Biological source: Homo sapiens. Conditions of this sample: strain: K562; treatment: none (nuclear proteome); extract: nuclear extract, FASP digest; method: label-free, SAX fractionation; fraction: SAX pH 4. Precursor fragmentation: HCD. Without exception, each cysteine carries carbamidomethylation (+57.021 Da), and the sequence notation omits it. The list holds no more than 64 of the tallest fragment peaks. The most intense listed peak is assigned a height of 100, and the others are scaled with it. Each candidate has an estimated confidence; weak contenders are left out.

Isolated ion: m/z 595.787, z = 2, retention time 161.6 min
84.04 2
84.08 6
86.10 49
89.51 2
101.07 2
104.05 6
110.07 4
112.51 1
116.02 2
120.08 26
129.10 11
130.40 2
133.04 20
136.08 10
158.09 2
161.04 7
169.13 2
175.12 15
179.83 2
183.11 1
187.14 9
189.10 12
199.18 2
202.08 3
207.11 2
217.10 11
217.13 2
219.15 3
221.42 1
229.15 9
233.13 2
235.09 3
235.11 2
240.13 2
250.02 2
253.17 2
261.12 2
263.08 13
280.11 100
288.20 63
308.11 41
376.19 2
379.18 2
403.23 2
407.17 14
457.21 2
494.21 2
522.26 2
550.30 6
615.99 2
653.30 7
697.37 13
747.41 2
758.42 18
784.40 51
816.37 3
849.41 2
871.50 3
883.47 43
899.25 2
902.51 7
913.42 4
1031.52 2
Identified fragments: 86.10 [imm(L/I)]; 120.08 [imm(F)]; 133.04 [a1]; 158.09 [y1-17]; 175.12 [y1]; 207.11 [internal SF-28]; 217.10 [internal SF-18]; 235.11 [internal SF]; 280.11 [a2]; 288.20 [y2]; 308.11 [b2]; 376.19 [internal FDL]; 379.18 [a3]; 403.23 [y3]; 407.17 [b3]; 494.21 [b4]; 550.30 [y4]; 697.37 [y5]; 784.40 [y6]; 883.47 [y7]
Hits:
1. CFVSFFDLR [0.99]
Molecular formula: C56H79N13O14S; Monoisotopic mass: 1189.5590 Da; Protein match: Eukaryotic translation initiation factor 3 subunit I (EIF3I, Q13347); Protein positions: 120-128; Precursor neutral mass: 1189.559 Da; Order not fixed by the main ion series: C1-F2